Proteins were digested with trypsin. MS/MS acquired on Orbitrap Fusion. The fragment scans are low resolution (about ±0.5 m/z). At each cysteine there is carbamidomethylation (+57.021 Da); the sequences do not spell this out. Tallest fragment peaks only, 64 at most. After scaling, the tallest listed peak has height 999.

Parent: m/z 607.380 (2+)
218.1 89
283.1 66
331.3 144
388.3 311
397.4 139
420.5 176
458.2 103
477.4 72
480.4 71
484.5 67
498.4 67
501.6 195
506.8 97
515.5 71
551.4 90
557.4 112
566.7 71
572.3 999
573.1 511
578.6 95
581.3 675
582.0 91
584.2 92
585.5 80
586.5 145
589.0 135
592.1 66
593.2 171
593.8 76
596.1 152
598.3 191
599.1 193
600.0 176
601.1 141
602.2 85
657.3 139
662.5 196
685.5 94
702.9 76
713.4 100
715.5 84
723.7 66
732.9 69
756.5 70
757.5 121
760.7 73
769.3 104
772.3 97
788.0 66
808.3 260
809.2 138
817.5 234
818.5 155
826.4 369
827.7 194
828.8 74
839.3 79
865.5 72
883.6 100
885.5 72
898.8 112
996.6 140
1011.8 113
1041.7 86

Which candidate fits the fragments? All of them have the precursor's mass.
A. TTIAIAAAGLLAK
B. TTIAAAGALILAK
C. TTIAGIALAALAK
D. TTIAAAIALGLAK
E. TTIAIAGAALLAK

D - TTIAAAIALGLAK.

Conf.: very high
Assignments:
* 218.1 = y2
* 331.3 = y3
* 388.3 = y4
* 458.2 = b5
* 484.5 = y5-NH3
* 572.3 = y6
* 598.3 = prec-H2O++
* 685.5 = y7
* 713.4 = b8
* 756.5 = y8
* 826.4 = b9
* 827.7 = y9
* 828.8 = y9 13C
* 865.5 = b10-H2O
* 883.6 = b10
* 898.8 = y10
* 996.6 = b11
* 1011.8 = y11